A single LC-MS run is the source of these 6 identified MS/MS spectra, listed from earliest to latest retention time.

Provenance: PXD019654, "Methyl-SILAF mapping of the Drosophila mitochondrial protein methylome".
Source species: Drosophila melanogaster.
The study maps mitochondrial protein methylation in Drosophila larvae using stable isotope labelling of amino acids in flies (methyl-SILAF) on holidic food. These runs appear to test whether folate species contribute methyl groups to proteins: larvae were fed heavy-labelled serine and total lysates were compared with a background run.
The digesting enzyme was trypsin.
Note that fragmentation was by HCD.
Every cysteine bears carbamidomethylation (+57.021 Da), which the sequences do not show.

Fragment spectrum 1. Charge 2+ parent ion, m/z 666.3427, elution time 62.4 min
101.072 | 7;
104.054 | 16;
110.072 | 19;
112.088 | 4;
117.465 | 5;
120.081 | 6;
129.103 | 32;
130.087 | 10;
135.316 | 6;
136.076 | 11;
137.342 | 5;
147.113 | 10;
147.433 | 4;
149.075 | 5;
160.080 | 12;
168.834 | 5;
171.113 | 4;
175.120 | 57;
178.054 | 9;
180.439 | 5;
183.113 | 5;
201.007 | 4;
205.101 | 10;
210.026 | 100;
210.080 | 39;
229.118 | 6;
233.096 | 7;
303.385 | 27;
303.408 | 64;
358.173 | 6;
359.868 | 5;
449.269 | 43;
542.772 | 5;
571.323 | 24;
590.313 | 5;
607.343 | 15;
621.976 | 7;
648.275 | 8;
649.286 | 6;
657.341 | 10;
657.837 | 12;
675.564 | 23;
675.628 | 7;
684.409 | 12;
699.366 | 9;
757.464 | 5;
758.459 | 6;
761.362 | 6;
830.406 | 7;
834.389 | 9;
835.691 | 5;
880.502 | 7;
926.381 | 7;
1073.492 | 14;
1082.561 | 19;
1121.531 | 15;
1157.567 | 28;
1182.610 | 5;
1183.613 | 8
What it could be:
- MTSDGRLPVAER, 90%
PTMs: none
Chemical formula: C54H94N18O19S
Calculated monoisotopic mass: 1330.6663 Da
Backbone bonds with an ion: 5 of 11
Protein: Mitochondrial 2-oxoglutarate/malate carrier protein (Dmel\CG1907, Q9VAJ9)
Location: 143-154
Ion assignments:
M immonium 104.05
R-NH3 immonium 112.09
y1+ 175.12
a2+ 205.10
b2+ 233.10
y3-NH3+ 358.17
y8++ 449.27
y5+ 571.32
b6+ 648.28
precursor-H2O++ 657.34
precursor-H2O++ 13C 657.84
y6+ 684.41
b7+ 761.36
y8-NH3+ 880.50
y10-NH3+ 1082.56
b11+ 1157.57
y11-NH3+ 1183.61

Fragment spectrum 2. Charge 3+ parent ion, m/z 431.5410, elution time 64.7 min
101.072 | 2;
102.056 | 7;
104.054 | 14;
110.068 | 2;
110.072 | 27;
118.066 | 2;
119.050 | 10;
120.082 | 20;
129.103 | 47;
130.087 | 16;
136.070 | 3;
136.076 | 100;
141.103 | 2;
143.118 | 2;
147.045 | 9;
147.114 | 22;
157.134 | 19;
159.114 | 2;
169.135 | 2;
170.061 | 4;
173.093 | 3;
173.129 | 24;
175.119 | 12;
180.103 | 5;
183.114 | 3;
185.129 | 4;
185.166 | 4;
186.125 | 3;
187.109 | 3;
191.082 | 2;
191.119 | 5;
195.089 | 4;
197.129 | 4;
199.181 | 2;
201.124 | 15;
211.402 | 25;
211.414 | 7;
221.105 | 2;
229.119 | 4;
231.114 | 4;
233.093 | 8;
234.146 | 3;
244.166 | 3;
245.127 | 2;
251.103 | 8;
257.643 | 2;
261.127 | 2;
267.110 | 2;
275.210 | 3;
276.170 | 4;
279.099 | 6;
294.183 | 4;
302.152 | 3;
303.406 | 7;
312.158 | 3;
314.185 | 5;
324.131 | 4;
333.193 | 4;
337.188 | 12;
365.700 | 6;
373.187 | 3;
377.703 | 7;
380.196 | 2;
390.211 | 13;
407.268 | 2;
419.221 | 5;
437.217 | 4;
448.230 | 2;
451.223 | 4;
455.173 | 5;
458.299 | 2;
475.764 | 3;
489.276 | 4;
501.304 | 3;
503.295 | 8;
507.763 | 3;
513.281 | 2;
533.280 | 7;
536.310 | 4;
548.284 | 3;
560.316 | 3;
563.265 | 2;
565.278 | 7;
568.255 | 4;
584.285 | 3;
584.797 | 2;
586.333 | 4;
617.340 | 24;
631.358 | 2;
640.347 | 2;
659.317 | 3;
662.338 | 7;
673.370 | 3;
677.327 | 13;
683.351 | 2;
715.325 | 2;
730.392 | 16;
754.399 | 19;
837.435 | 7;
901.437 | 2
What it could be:
- YDLM(ox)HNINTR, 99%
PTMs: oxidation on M4
Chemical formula: C54H85N17O18S
Calculated monoisotopic mass: 1291.5979 Da
Backbone bonds with an ion: 9 of 9
Protein: Hydroxysteroid dehydrogenase-like protein 2 (Hsdl2, Q9VB10)
Location: 117-126
Ion assignments:
M immonium 104.05
H immonium 110.07
Y immonium 136.08
y1+ 175.12
a2+ 251.10
y2+ 276.17
b2+ 279.10
y3-NH3+ 373.19
y6++ 377.70
y3+ 390.21
y7-CH4SO++ 419.22
y7++ 451.22
y8-CH4SO++ 475.76
y4+ 503.30
y8++ 507.76
y9-CH4SO++ 533.28
y9++ 565.28
y5+ 617.34
y6+ 754.40
y7-CH4SO+ 837.44
y7+ 901.44

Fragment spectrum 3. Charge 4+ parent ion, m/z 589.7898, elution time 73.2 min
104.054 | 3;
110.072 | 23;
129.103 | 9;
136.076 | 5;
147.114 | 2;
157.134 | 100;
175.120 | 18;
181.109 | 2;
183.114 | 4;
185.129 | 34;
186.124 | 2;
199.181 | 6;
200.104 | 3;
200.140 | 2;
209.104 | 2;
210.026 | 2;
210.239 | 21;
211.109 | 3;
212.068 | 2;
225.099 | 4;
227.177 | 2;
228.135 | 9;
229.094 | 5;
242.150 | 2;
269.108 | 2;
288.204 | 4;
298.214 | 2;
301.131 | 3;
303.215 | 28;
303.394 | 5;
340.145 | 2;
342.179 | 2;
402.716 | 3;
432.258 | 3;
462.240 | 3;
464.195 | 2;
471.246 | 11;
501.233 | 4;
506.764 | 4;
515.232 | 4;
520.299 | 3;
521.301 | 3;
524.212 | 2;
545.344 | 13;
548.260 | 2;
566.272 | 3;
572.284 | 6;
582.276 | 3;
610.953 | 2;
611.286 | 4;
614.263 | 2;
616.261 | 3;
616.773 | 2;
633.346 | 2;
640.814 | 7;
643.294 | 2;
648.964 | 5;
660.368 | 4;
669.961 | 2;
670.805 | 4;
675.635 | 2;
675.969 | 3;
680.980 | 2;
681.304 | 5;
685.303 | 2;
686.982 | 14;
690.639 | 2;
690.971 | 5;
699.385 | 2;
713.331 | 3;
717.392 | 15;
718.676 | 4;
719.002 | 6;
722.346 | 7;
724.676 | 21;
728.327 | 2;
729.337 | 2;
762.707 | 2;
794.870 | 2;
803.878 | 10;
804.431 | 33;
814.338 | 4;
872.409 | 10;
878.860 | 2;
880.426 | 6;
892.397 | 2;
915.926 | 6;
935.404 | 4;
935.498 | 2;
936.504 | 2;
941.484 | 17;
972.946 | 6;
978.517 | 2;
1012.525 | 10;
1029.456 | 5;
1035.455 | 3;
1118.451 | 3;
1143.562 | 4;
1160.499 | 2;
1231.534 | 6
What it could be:
- ALLNNSHYYHMAHSGDLEKR, 99%
PTMs: none
Chemical formula: C102H154N32O31S
Calculated monoisotopic mass: 2355.1178 Da
Backbone bonds with an ion: 18 of 19
Protein: Dihydrolipoyl dehydrogenase (Dld, Q9VVL7)
Location: 86-105
Ion assignments:
M immonium 104.05
H immonium 110.07
Y immonium 136.08
a2+ 157.13
y1+ 175.12
internal AH-CO 181.11
b2+ 185.13
internal LL-CO 199.18
internal LN-CO 200.14
internal AH 209.10
internal SH 225.10
internal LL 227.18
internal LN 228.14
internal NN 229.09
internal HM 269.11
b3+ 298.21
internal HY 301.13
y2+ 303.22
internal HMA 340.15
internal LNN 342.18
y7++ 402.72
y3+ 432.26
y8-H2O++ 462.24
internal HYY 464.20
y8++ 471.25
y9++ 506.76
y4+ 545.34
y10++ 572.28
y15+++ 610.95
y15+++ 13C 611.29
y11++ 640.81
y16+++ 648.96
y5+ 660.37
y17+++ 686.98
y6-H2O+ 699.39
y6+ 717.39
y12++ 722.35
y18+++ 724.68
y13-H2O++ 794.87
y13++ 803.88
y7+ 804.43
y14++ 872.41
y15++ 915.93
y8+ 941.48
y16++ 972.95
y9+ 1012.53
y10+ 1143.56

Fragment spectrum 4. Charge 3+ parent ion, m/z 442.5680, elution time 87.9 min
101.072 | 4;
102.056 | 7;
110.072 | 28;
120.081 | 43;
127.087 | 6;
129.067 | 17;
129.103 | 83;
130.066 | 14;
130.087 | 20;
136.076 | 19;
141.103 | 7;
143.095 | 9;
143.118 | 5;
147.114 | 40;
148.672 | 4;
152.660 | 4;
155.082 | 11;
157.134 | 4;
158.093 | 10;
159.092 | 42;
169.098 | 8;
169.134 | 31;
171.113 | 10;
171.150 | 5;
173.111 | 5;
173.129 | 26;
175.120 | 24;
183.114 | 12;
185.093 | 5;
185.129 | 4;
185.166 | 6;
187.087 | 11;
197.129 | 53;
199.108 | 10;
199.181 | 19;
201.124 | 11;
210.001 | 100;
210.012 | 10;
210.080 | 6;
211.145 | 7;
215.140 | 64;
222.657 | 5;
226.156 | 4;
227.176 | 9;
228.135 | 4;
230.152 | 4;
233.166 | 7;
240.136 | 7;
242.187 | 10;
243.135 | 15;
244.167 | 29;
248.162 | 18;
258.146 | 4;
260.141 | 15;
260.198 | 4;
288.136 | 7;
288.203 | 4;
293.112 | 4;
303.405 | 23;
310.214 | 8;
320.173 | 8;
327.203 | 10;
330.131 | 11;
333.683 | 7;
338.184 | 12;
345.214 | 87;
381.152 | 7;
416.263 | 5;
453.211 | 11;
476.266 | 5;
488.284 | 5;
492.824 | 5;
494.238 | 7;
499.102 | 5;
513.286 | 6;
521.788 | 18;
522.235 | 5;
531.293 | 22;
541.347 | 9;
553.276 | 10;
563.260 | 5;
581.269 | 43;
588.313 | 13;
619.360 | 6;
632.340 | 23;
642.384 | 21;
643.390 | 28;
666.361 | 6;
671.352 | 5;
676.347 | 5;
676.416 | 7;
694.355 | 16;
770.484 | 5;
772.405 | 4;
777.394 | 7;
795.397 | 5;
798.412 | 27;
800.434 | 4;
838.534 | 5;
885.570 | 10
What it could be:
- SLHDAGITWPTK, 99%
PTMs: none
Chemical formula: C60H92N16O18
Calculated monoisotopic mass: 1324.6776 Da
Backbone bonds with an ion: 9 of 11
Protein: Alpha-mannosidase (LManII, Q8IPB7)
Location: 345-356
Ion assignments:
H immonium 110.07
y1-H2O+ 129.10
y1-NH3+ 130.09
y1+ 147.11
W immonium 159.09
y3++ 173.11
a2+ 173.13
b2-H2O+ 183.11
b2+ 201.12
y2-H2O+ 230.15
y2+ 248.16
b3-H2O+ 320.17
y3-H2O+ 327.20
b3+ 338.18
y3+ 345.21
internal HDAG 381.15
b4+ 453.21
y4-H2O+ 513.29
y4+ 531.29
a6+ 553.28
b6-H2O+ 563.26
b6+ 581.27
y5+ 632.34
a7+ 666.36
b7-H2O+ 676.35
b7+ 694.36
b8-H2O+ 777.39
b8+ 795.40

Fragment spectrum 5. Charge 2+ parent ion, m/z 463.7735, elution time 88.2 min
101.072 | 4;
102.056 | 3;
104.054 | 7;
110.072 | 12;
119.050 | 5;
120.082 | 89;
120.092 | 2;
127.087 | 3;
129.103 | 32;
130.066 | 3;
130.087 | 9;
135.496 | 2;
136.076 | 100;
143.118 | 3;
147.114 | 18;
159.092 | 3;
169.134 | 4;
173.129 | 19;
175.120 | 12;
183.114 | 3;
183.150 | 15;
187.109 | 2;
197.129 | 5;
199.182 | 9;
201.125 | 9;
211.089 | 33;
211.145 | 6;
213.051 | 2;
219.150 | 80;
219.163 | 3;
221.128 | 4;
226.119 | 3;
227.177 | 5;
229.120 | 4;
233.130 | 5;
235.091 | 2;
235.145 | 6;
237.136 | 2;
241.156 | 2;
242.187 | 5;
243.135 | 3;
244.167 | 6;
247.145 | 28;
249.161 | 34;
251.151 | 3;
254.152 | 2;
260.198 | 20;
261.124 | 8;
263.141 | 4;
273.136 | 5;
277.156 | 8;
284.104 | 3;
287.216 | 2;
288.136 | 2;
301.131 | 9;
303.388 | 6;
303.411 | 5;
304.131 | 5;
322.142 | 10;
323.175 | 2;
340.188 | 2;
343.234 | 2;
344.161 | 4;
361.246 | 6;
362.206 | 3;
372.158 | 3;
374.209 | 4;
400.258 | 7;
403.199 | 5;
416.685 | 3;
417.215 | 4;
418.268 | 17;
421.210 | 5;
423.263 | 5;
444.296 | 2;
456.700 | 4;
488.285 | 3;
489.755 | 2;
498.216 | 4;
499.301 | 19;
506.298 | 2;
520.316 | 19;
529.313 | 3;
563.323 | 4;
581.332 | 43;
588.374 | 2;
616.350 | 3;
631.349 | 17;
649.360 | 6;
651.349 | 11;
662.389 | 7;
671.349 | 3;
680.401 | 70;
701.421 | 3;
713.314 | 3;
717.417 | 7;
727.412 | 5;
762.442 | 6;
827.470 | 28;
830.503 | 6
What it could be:
- VFVYGTLK, 99%
PTMs: none
Chemical formula: C46H71N9O11
Calculated monoisotopic mass: 925.5273 Da
Backbone bonds with an ion: 7 of 7
Ion assignments:
F immonium 120.08
y1-H2O+ 129.10
y1-NH3+ 130.09
Y immonium 136.08
y1+ 147.11
y4-NH3++ 201.13
a2+ 219.15
internal VY-CO 235.15
y2-H2O+ 242.19
b2+ 247.15
y2+ 260.20
internal VY 263.14
internal YGT-H2O 304.13
internal YGT 322.14
y3-H2O+ 343.23
y3+ 361.25
y4-H2O+ 400.26
y4+ 418.27
internal VYGT 421.21
y5-H2O+ 563.32
y5+ 581.33
y6-H2O+ 662.39
y6+ 680.40
y7+ 827.47

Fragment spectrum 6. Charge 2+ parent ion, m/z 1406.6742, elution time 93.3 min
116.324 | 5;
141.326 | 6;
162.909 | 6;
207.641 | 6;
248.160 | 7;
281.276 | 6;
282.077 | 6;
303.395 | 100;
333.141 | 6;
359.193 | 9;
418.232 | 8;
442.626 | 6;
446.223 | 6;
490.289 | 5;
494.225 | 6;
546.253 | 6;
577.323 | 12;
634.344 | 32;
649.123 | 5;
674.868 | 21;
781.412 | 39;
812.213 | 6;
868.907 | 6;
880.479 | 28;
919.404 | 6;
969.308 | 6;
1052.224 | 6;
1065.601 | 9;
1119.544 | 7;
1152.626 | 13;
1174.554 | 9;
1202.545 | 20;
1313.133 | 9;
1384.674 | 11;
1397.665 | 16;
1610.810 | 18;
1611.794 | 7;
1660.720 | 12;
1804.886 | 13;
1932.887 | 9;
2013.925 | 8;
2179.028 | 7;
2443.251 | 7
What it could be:
- TSSGIEFNTAGHSNQESGKVFGSLETK, 99%
PTMs: none
Chemical formula: C119H186N34O45
Calculated monoisotopic mass: 2811.3311 Da
Backbone bonds with an ion: 13 of 26
Protein: Voltage-dependent anion-selective channel (porin, Q94920)
Location: 34-60
Ion assignments:
y2+ 248.16
b4+ 333.14
y3-H2O+ 359.19
a5+ 418.23
b5+ 446.22
y4+ 490.29
y5+ 577.32
y6+ 634.34
y7+ 781.41
y8+ 880.48
y10+ 1065.60
y21++ 1119.54
y11+ 1152.63
a12+ 1174.55
b12+ 1202.55
precursor-H2O++ 1397.67
y15+ 1610.81
b16+ 1660.72
y17+ 1804.89
b19+ 1932.89
b20-H2O+ 2013.93
b21+ 2179.03